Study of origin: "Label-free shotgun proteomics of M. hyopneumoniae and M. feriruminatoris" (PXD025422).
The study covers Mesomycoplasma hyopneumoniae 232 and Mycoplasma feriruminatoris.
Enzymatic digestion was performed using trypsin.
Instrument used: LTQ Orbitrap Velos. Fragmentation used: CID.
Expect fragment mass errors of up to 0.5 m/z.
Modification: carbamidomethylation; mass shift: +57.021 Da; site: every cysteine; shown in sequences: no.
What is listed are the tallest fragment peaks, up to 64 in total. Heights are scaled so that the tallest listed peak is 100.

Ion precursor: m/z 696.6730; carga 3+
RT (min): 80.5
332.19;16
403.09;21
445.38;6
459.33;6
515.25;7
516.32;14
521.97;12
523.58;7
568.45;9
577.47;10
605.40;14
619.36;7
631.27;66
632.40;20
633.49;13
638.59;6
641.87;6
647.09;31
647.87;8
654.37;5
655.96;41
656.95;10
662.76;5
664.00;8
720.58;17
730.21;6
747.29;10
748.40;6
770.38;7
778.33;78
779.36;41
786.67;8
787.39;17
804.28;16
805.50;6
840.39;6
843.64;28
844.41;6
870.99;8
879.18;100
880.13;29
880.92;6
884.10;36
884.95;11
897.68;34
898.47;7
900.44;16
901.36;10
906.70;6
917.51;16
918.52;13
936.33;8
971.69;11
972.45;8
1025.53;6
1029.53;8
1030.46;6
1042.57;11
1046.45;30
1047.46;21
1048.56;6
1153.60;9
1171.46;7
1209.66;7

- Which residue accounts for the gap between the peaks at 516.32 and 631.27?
  Spacing 114.95 -> aspartate (D), residue mass 115.03.

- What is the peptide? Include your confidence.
  #1 YINNNQGIEYTFDIANAK | 99%

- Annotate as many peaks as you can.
  332.19 y3
403.09 y4
516.32 y5
521.97 y9^2
605.40 b10^2
619.36 b5
631.27 y6
632.40 y6+i
647.09 b11-H2O^2
655.96 b11^2
730.21 b6-NH3
747.29 b6
748.40 b6+i
778.33 y7
779.36 y7+i
804.28 b7
840.39 y15-H2O^2
843.64 b14^2
879.18 b15^2 or y8
900.44 b8-NH3
901.36 b8-NH3+i
906.70 y16^2
917.51 b8
971.69 b17^2
1042.57 y9
1046.45 b9
1047.46 b9+i
1171.46 y10
1209.66 b10

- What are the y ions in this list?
  y3, y4, y5, y6, y7, y9, y10 and y16.

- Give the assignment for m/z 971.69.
  m/z 971.69 is due to b17^2, that is, the first 17 residues (YINNNQGIEYTFDIANA), charge 2+.

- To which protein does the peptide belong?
  P146 adhesin like-protein, p97 paralog (p146, Q5ZZM3, Mesomycoplasma hyopneumoniae), residues 526 to 543.